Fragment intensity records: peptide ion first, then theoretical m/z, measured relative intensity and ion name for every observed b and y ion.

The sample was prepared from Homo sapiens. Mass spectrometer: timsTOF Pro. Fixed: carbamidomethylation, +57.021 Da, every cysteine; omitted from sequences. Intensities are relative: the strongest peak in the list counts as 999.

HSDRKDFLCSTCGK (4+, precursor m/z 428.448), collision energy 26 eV
225.098 235 <b2>
364.165 530 <y3>
370.178 530 <b6^2>
413.183 204 <y7^2>
443.712 428 <b7^2>
465.213 999 <y4>
486.717 184 <y8^2>
496.226 285 <b4>
552.245 306 <y5>
712.275 204 <y6>

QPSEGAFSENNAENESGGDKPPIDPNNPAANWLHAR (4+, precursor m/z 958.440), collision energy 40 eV
383.215 621 <y3>
518.278 824 <y9^2>
680.847 699 <y12^2>
738.361 999 <y13^2>
1035.548 553 <y9>
1070.538 437 <y20^2>
1161.481 194 <b11>
1236.033 194 <b24^2>
1360.687 475 <y12>

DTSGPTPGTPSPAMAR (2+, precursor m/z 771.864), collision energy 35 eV
361.135 227 <b4>
448.234 504 <y4>
458.188 630 <b5>
545.286 512 <y5>
559.236 504 <b6>
632.318 453 <y6>
713.310 999 <b8>
729.371 781 <y7>
814.358 613 <b9>
830.419 495 <y8>
887.440 420 <y9>
984.493 831 <y10>
998.443 680 <b11>
1085.541 235 <y11>